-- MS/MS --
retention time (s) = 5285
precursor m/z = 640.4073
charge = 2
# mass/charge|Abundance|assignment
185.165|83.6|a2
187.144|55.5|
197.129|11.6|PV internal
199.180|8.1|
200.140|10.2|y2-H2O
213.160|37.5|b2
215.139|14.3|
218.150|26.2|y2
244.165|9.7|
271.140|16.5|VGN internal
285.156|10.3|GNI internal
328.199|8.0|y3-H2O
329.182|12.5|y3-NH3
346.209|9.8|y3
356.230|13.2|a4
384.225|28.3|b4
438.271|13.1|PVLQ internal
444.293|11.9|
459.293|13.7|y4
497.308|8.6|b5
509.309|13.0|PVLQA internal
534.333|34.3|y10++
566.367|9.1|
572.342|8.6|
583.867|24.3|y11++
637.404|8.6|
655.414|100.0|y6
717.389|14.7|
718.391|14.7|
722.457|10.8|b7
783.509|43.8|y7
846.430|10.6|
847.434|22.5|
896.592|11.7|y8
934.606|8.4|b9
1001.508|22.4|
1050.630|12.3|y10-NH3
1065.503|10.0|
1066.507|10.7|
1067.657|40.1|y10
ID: IVGNIKPVLQAK (99%)
Intensity explained: 72%; Bond coverage: 9 of 11

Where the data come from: This sample is of Chlorobaculum tepidum TLS origin. Protease for the digest: trypsin. Spectra were acquired by HCD fragmentation.